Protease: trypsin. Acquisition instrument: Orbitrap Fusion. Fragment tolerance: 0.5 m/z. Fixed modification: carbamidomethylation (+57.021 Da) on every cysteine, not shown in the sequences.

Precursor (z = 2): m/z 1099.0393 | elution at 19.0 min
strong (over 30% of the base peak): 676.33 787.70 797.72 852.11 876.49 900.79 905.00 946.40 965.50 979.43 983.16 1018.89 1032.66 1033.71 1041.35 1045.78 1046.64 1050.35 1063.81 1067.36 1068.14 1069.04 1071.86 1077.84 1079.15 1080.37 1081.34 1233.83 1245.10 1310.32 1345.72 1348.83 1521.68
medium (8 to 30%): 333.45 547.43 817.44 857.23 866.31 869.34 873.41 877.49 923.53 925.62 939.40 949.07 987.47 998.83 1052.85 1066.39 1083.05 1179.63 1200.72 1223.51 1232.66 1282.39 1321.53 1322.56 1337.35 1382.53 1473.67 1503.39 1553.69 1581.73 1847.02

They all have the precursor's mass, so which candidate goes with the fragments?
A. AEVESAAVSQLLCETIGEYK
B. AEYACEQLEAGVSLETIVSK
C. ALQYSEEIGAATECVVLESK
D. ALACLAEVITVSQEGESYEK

Option: B; peptide: AEYACEQLEAGVSLETIVSK. The b and y ions that match come to 3 for A, 14 for B, 2 for C and 1 for D.

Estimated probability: 0.99
Assigned peaks:
y3 333.45
y5 547.43
y6 676.33
y8 876.49
y10 1032.66
y12 1232.66
y13 1345.72
y14 1473.67
y18²⁺ 998.83
y19²⁺ 1063.81
b7 852.11
b8 965.50
b12 1321.53
b14 1521.68
b17-H2O 1847.02
a9 1066.39
y8 13C 877.49
y10 13C 1033.71
b12 13C 1322.56